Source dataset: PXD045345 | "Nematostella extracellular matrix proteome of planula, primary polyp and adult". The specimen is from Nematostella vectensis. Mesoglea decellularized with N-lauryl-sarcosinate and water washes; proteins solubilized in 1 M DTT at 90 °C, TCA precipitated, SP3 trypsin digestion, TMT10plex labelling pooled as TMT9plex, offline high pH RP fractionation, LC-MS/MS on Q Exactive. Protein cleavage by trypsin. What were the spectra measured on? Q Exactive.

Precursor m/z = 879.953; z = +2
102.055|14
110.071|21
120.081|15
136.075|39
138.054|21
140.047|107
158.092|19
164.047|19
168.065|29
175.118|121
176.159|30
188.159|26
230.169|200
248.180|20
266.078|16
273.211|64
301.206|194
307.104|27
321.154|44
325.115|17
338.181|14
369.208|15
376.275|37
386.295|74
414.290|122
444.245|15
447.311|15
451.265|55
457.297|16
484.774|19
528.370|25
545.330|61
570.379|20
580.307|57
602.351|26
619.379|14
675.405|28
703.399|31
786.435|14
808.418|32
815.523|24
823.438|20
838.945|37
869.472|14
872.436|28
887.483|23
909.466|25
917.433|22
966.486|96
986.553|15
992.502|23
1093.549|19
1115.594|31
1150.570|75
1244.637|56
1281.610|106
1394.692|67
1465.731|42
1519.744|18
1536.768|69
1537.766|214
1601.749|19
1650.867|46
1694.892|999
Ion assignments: 175.118 -> y(1) +R, 338.181 -> y(2) +Y, 451.265 -> y(3) +I, 580.307 -> y(4) +E, 808.418 -> y(6) +VE, 909.466 -> y(7) +T, 301.206 -> b(1) +(+229.16)-A, 414.290 -> b(2) +I, 545.330 -> b(3) +M, 602.351 -> b(4) +G, 703.399 -> b(5) +T, 158.092 -> y(1)-NH3, 321.154 -> y(2)-NH3, 992.502 -> y(8)-CH4SO, 1093.549 -> y(9)-CH4SO, 1150.570 -> y(10)-CH4SO, 1281.610 -> y(11)-CH4SO, 1394.692 -> y(12)-CH4SO, 786.435 -> b(6)-CH4SO, 887.483 -> b(7)-CH4SO, 986.553 -> b(8)-CH4SO, 1115.594 -> b(9)-CH4SO, 1244.637 -> b(10)-CH4SO, 273.211 -> a(1), 386.295 -> a(2), 675.405 -> a(5), 102.055 -> immonium E, 136.075 -> immonium Y, 230.169 -> tag ion
Peptide call: (+229.16)-AIMGTM(+15.99)TVEEIYR
Confidence: firm
Chemical formula: C73[13C]4H128N17[15N]O24S2
Matched intensity: 43%
Protein: Band 7 domain-containing protein (NEMVEDRAFT_v1g160746, A7RMZ4)
Measured neutral mass: 1757.891 Da
Order not shown by the fragments: V8-E9